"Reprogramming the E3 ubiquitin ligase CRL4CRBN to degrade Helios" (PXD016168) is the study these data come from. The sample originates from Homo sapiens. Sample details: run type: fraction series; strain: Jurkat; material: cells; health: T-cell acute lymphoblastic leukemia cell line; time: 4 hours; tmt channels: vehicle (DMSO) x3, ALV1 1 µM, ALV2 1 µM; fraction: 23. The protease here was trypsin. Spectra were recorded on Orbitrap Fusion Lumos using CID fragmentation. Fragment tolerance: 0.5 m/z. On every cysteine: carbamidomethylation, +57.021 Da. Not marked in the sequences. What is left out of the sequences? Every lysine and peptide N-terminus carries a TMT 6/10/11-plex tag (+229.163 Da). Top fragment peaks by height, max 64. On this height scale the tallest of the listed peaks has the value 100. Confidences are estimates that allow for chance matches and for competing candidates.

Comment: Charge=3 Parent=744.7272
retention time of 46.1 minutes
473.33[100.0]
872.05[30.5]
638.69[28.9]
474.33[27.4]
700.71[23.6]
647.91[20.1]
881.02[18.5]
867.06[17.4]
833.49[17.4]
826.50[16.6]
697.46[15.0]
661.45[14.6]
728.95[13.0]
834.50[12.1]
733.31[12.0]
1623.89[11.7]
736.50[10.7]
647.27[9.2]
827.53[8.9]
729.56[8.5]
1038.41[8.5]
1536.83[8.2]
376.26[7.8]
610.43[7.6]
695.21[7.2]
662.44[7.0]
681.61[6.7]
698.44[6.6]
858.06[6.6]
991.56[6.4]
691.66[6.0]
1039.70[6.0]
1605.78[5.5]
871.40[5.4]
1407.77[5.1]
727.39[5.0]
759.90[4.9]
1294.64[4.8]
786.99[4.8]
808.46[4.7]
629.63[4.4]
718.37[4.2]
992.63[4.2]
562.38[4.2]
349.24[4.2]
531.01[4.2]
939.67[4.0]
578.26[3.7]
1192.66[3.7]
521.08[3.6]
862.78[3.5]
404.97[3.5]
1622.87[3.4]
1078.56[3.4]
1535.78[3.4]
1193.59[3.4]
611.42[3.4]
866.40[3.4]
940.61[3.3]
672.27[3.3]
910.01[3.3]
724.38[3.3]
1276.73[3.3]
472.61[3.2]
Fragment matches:
| m/z | ion |
|---|---|
| 376.26 | y1+ |
| 473.33 | y2+ |
| 610.43 | y3+ |
| 697.46 | y4+ |
| 349.24 | y4++ |
| 826.50 | y5+ |
| 939.67 | y6+ |
| 700.71 | y11++ |
| 562.38 | b3+ |
| 661.45 | b4+ |
| 718.37 | b5+ |
| 833.49 | b6+ |
| 991.56 | b8+ |
| 1078.56 | b9+ |
| 1192.66 | b10+ |
| 647.27 | b11++ |
| 1535.78 | b13+ |
| 1622.87 | b14+ |
| 808.46 | y5-H2O+ |
| 1605.78 | b14-NH3+ |
| 474.33 | y2+ isotope |
| 611.42 | y3+ isotope |
| 662.44 | b4+ isotope |
| 698.44 | y4+ isotope |
| 827.53 | y5+ isotope |
| 992.63 | b8+ isotope |
| 1193.59 | b10+ isotope |
Sequences that fit:
1. GQFVGDGTSNTIESHPK (very strong, 99%)
Molecular formula: C91[13C]8H156N24[15N]2O32; Mass error: +0.4 ppm; Bond coverage: 13 of 16; Protein: S phase cyclin A-associated protein in the endoplasmic reticulum (SCAPER, Q9BY12); Position in protein: 314-330; Organism: Homo sapiens; Stretches of unproven order: G1-F3, G7-T8